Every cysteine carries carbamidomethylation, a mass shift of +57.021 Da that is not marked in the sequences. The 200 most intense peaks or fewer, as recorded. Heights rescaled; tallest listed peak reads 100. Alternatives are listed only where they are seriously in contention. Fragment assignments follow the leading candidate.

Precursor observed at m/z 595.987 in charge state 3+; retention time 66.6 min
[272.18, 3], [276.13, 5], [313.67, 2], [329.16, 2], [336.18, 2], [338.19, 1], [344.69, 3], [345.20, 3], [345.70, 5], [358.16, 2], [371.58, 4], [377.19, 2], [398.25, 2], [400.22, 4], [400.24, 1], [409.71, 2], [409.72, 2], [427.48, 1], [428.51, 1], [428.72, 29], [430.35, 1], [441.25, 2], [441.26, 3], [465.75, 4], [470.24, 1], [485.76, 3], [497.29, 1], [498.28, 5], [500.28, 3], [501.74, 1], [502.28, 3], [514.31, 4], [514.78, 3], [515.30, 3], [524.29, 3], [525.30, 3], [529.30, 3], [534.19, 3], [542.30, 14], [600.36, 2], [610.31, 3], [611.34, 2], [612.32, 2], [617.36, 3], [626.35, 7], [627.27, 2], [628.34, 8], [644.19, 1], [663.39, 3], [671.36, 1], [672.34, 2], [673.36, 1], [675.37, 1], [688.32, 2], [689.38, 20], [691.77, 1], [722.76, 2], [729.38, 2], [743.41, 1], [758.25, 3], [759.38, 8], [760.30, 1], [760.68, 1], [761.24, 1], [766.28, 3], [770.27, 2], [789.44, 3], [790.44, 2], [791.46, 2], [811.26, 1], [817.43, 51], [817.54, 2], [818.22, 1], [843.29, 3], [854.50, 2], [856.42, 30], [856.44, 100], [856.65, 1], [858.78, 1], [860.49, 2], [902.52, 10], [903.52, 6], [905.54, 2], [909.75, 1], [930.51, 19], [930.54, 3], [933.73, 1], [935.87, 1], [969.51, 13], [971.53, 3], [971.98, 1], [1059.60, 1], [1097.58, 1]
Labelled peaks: y4 at 500.28 | y5 at 628.34 | y6 at 759.38 | y7 at 856.44 | y7++ at 428.72 | y8 at 969.51 | y9 at 1097.58 | y11++ at 673.36 | b5 at 441.26 | b6 at 542.30 | b7 at 689.38 | b8 at 817.43 | b9 at 930.51 | b9++ at 465.75 | b6-H2O at 524.29 | b7-H2O at 671.36 | b7-NH3 at 672.34 | b8-H2O++ at 400.22 | a6 at 514.31 | a8 at 789.44 | a9 at 902.52 | int FQ at 276.13 | int QIR at 398.25 | int QIPM at 470.24 | a8 iso1 at 790.44 | a9 iso1 at 903.52
Best hit: RVGGATFQIPMQIRPD (confidence 99%)
Mods: none
Chemical formula: C78H128N24O22S
Monoisotopic mass: 1784.9356 Da
Bond coverage: 8 of 15
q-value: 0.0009
Protein match: Small ribosomal subunit protein uS7 (rpsG, A5FMY4)
Location: 81-96

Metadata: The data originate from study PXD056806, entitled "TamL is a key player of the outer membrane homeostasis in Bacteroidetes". The sample analysed here came from Flavobacterium johnsoniae. Recorded for this sample: medium: CYE medium. Proteins were proteolysed with trypsin. MS used: timsTOF Pro.